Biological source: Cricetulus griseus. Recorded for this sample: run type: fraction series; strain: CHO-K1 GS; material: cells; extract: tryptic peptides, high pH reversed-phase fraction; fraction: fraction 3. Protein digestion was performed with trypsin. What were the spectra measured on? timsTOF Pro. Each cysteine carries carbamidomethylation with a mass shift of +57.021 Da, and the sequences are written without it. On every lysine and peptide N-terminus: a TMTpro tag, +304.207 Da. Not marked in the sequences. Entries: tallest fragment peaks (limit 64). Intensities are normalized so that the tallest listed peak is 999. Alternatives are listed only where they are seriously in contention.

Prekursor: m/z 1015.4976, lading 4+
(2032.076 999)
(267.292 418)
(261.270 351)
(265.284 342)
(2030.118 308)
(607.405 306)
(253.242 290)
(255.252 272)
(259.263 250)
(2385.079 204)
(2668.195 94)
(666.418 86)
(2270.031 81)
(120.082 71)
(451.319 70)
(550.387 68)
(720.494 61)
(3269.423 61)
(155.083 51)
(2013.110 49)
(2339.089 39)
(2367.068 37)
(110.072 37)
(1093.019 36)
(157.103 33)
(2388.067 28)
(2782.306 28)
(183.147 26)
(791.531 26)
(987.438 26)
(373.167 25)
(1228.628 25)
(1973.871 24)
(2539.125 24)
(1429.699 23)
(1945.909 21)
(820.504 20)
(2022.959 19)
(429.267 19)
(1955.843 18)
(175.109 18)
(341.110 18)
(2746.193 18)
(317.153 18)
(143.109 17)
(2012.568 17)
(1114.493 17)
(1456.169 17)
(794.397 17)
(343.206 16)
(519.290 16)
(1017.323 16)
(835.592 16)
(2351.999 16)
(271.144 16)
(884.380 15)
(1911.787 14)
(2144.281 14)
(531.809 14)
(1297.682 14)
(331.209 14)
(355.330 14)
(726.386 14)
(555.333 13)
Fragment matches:
110.072 immonium H
120.082 immonium F
451.319 y1
550.387 y2
607.405 y3
666.418 b3
720.494 y4
791.531 y5
820.504 b5
987.438 b14(2+)
1228.628 b8
1429.699 b10
1955.843 b14-18
1973.871 b14
2367.068 b18-18
2385.079 b18
2539.125 b20
2668.195 b21
Suggested sequence: ITFPGCFTNSCCSHPLSNPGELEENDAIGVK
Assignment confidence: 90%
Formula: C162[13C]14H274N42[15N]4O57S3
Calculated monoisotopic mass: 4057.9469 Da
Precursor mass error: +3.5 ppm
Matched intensity: 23%
Bond coverage: 13 of 30
Protein: Isopentenyl-diphosphate Delta-isomerase 1 (Idi1, G3GR90)
Organism: Cricetulus griseus
Residues whose order the peaks leave open: I1-F3, P4-G5, C6-T8, N9-S10, C11-H14, P15-N18, P19-G20, L22-D26